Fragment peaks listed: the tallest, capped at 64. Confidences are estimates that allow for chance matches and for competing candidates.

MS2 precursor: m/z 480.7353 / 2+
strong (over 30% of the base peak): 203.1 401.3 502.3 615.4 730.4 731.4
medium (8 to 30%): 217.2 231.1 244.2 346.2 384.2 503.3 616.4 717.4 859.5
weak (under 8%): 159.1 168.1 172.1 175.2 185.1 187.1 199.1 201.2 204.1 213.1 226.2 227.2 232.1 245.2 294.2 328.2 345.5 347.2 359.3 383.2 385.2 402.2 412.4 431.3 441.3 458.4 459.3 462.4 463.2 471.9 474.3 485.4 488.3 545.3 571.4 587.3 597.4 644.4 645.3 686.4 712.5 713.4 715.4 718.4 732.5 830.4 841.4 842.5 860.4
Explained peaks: 175.2 y1; 203.1 a2; 231.1 b2; 328.2 b3-18; 346.2 b3; 384.2 y3-17; 385.2 y3-17 iso1; 401.3 y3; 402.2 y3 iso1; 431.3 a4; 441.3 b4-18; 459.3 b4; 471.9 p-18(2+); 502.3 y4; 503.3 y4 iso1; 615.4 y5; 616.4 y5 iso1; 712.5 y6-18; 730.4 y6; 731.4 y6 iso1; 841.4 y7-18; 859.5 y7; 860.4 y7 iso1
Assignment: TEDLTPER
Posterior probability: 99%
Chemical formula: C39H65N11O17 | Theoretical neutral mass: 959.4560 Da | Intensity explained: 76% | Order not shown by the fragments: P6-E7

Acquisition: Recorded for this sample: organism: enrichment culture (Acetobacterium wieringae and Comamonas sp.); material: cells; medium: H2/bicarbonate minimal medium; treatment: isoprene; time: 10 days. The digest was prepared with trypsin. Acquisition details: instrument Orbitrap Fusion Lumos, fragmentation HCD. MS2 resolution: low (0.5 m/z tolerance).